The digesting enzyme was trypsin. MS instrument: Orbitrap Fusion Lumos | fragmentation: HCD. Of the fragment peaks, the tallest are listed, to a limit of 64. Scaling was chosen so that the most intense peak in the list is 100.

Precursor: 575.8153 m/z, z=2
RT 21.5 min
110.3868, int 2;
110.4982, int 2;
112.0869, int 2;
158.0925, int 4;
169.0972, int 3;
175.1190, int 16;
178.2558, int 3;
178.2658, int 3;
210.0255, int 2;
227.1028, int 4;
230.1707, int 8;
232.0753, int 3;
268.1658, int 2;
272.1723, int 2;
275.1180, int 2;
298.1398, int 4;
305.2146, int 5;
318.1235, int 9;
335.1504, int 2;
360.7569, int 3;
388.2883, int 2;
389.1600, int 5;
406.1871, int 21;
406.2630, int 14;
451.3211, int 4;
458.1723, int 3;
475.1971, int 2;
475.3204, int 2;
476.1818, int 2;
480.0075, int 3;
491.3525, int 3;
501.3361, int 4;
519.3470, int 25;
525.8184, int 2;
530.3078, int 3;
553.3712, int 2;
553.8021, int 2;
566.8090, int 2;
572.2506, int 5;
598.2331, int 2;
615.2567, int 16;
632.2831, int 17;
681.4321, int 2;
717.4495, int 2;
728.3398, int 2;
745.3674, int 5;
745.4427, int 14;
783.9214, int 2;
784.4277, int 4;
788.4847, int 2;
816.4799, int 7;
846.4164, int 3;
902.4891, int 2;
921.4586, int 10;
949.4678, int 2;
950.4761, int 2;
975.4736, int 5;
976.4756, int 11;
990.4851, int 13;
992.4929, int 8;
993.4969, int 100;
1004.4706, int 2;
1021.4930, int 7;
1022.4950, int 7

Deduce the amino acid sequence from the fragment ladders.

The 2+ precursor ion, m/z 575.8153, has neutral mass 1149.616 Da.

y ladder from the C-terminus, baseline water + proton = 19.018:
y1 175.1190: +156.1012 = R
y2 335.1504: +160.0314 = C(+57.02)
y3 406.1871: +71.0367 = A
y5 632.2831: +226.0960 = possibly E + P
y6 745.3674: +113.0843 = L/I
The last y ion falls 405.26 short of MH+, which corresponds to T with the terminal +304.21

b series, N-terminal end first, starting from the mass of a proton (1.007):
b1 406.2630: +405.2557 = T with the terminal +304.21
b2 519.3470: +113.0840 = L/I
b4 745.4427: +226.0957 = possibly E + P
b5 816.4799: +71.0372 = A
Subtracting water and the last b ion from MH+: 316.13 = possibly C(+57.02) + R

Sequence with mass gaps: [+304.2071]-TL<gap 226.0957>AC[+57.0215]R. L stands for leucine or isoleucine, which have the same mass.

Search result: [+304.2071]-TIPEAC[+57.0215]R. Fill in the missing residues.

226.0957: PE, 226.095 by calculation
Calculated mass 1149.614 Da; observed 1149.616 Da.

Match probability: 99%
Fragment annotation: 519.3470 b2; 406.1871 y3; 632.2831 y5; 175.1190 y1; 615.2567 y5-NH3; 406.2630 b1; 745.4427 b4; 318.1235 y2-NH3; 816.4799 b5; 389.1600 y3-NH3; 305.2146 intact tag; 745.3674 y6; 298.1398 int(PEA); 158.0925 y1-NH3; 501.3361 b2-H2O; 458.1723 int(PEAC[+57.0215]); 491.3525 a2; 566.8090 p-H2O²⁺; 717.4495 a4; 335.1504 y2; 728.3398 y6-NH3; 112.0869 immonium R-NH3; 788.4847 a5